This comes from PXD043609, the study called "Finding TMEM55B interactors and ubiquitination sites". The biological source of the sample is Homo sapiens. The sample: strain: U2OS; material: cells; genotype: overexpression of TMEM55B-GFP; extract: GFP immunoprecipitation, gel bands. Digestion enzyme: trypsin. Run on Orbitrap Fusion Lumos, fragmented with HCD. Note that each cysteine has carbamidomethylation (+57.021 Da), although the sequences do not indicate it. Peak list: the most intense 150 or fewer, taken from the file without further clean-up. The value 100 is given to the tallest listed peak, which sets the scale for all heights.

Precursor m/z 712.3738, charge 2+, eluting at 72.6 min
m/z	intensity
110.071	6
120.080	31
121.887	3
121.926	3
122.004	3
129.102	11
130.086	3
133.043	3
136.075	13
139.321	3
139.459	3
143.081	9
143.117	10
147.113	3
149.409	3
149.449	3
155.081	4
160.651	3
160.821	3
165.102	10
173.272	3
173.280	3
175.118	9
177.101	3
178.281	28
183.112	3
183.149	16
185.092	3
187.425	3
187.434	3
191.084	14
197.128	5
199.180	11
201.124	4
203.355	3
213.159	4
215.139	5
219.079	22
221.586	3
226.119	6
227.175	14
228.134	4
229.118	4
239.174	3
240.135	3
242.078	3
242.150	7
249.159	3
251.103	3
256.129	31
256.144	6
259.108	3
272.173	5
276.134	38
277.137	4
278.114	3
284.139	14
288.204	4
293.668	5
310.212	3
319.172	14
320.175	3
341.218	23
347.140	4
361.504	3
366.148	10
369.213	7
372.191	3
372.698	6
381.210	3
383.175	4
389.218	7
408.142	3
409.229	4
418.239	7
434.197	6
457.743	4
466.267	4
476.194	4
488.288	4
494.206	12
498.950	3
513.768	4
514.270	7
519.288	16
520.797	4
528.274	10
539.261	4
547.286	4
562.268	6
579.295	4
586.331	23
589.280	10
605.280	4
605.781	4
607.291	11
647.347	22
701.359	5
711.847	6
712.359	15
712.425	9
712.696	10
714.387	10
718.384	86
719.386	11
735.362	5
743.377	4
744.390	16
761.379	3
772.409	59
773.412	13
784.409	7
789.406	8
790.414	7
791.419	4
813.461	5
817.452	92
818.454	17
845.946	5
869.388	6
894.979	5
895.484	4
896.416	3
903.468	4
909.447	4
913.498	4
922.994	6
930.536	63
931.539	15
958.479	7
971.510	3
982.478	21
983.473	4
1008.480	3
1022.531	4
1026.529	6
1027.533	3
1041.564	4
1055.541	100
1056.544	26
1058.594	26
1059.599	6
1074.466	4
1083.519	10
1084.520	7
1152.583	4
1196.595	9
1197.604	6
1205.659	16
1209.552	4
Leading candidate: SMFQLVAQTVGSR
Reliability: firm
Mods: none
Molecular formula: C61H102N18O19S
Calculated mass: 1422.7289 Da
Mass error: +2.9 ppm
Protein match: AP-4 complex accessory subunit RUSC2 (RUSC2, Q8N2Y8)
Order not fixed by the main ion series: S1-M2, G11-S12
Fragment ions: imm(F) (120.080); y1+ (175.118); a2+ (191.084); b2+ (219.079); y3+ (319.172); y3+ 13C (320.175); QLV internal (341.218); b3+ (366.148); FQL internal (389.218); y8++ (409.229); y4+ (418.239); b4-H2O+ (476.194); FQLV internal (488.288); b4+ (494.206); y5+ (519.288); y10-H2O++ (520.797); a5+ (579.295); b5-H2O+ (589.280); b5+ (607.291); y6+ (647.347); y7-NH3+ (701.359); y7+ (718.384); y7+ 13C (719.386); y8+ (817.452); y8+ 13C (818.454); y9+ (930.536); y9+ 13C (931.539); y10-NH3+ (1041.564); y10+ (1058.594); y10+ 13C (1059.599); y11+ (1205.659)